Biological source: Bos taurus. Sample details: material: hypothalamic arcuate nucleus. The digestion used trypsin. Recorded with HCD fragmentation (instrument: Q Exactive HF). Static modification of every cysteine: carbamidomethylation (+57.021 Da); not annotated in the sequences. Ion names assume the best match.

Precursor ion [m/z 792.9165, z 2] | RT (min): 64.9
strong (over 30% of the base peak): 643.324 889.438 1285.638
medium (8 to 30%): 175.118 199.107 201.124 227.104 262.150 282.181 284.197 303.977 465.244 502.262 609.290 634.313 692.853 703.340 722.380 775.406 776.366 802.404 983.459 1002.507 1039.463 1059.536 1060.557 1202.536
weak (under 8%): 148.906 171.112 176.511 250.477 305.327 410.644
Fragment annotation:
  171.112 internal GL
  175.118 y1
  199.107 internal PT
  201.124 b2
  227.104 internal PE
  282.181 b3-H2O
  502.262 y4
  634.313 y12-H2O(2+)
  643.324 y12(2+)
  692.853 y13(2+)
  703.340 y6
  802.404 y7
  889.438 y8
  1002.507 y9
  1059.536 y10
  1285.638 y12
Hits:
  LSVPEGLSVSNPTER - almost certain
Mods: none
Mass error: +1.9 ppm
Matched intensity: 62%
Taxon: Bos taurus
Residues the ladder does not order: L1-S2, P4-E5, S10-N11, P12-E14